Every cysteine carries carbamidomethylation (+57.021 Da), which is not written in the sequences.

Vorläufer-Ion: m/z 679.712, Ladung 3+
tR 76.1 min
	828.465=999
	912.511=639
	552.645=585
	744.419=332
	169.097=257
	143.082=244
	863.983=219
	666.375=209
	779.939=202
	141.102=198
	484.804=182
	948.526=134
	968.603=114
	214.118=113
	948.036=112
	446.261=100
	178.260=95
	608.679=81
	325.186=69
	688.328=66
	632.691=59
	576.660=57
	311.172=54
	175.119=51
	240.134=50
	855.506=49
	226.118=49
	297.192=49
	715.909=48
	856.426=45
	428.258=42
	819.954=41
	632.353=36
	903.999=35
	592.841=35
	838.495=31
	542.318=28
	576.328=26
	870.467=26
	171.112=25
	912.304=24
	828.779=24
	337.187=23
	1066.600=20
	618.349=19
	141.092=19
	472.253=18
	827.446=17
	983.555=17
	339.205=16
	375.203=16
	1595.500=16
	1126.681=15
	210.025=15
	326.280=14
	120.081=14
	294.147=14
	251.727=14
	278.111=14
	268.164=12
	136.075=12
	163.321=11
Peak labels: 175.119 (y1), 428.258 (y7(2+)), 968.603 (y8), 484.804 (y8(2+)), 542.318 (y9(2+)), 592.841 (y10(2+)), 666.375 (y11(2+)), 715.909 (y12(2+)), 744.419 (y13(2+)), 779.939 (y14(2+)), 828.465 (y15(2+)), 863.983 (y16(2+)), 576.328 (y16(3+)), 912.511 (y17(2+)), 608.679 (y17(3+)), 948.036 (y18(2+)), 632.353 (y18(3+)), 143.082 (b1), 214.118 (b2), 311.172 (b3), 838.495 (y7-NH3), 1066.600 (y9-NH3), 819.954 (y15-NH3(2+)), 903.999 (y17-NH3(2+)), 141.102 (int. AP-CO), 169.097 (int. AP), 226.118 (int. PAG), 240.134 (int. APA), 325.186 (int. PAGV), 337.187 (int. APAP), 375.203 (int. AGVF), 472.253 (int. PAGVF), 120.081 (F immonium), 632.691 (y18(3+) iso1)
Matches:
1. [Carbamyl]-VAPAPAGVFTDIPISNIRR (85%)
Modifications: carbamylation on the N-terminus | Formula: C91H149N27O26 | Intensity explained: 76% | Bond coverage: 13 of 18 | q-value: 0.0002 | From protein: Dihydrolipoyllysine-residue acetyltransferase component of pyruvate dehydrogenase complex, mitochondrial (Dlat, Q8BMF4) | Residues: 407-425 | Order not shown by the fragments: P13-R18

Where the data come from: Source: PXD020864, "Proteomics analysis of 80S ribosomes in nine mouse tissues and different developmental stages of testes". Species sampled: Mus musculus. 80S monosomes isolated; proteins extracted in urea buffer, trypsin digested, desalted on tC18 Sep-Pak; nanoLC (Easy-nLC 1200, PepMap C18 trap and 25 cm analytical column) coupled to Orbitrap Fusion Lumos. Sample details: material: kidney; time: adult; extract: 80S ribosome (monosome) proteins. Protease: trypsin. Fragmentation: HCD; instrument: Orbitrap Fusion Lumos.